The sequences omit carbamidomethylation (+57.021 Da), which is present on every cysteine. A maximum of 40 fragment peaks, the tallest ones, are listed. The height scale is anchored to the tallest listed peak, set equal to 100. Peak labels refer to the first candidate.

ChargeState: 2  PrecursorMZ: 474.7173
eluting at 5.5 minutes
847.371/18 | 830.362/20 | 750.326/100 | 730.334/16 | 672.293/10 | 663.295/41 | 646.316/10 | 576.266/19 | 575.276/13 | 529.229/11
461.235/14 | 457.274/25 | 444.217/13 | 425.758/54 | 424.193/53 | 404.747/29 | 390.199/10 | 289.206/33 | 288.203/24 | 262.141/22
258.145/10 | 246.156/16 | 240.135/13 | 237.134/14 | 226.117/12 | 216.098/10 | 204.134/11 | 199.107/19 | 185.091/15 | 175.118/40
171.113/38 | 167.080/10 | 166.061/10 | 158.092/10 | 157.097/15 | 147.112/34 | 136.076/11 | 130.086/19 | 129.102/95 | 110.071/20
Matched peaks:
147.112 y1
262.141 y2
390.199 y3
461.235 y4
576.266 y5
663.295 y6
750.326 y7
847.371 y8
424.193 y8^2
199.107 b2
129.102 y1-18
130.086 y1-17
444.217 y4-17
830.362 y8-17
171.113 a2
258.145 a3
157.097 internal-PS-28
167.080 internal-PS-18
185.091 internal-PS
Peptide call: TPSSDAQDK 99%
Calculated mass: 947.4196 Da
Precursor error: +0.5 ppm
Matched intensity: 59%
Bond coverage: 8 of 8
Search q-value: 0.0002
Protein match: Translin-associated protein X (TSNAX, Q99598)
Organism: Homo sapiens
Order taken from the database: none

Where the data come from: The sample comes from Homo sapiens. Recorded for this sample: strain: HEK293T; material: cells; genotype: control vector; treatment: control (empty vector); extract: anti-Flag immunoprecipitation. Digestion protease: trypsin. Acquisition details: instrument Orbitrap Fusion Lumos, fragmentation HCD.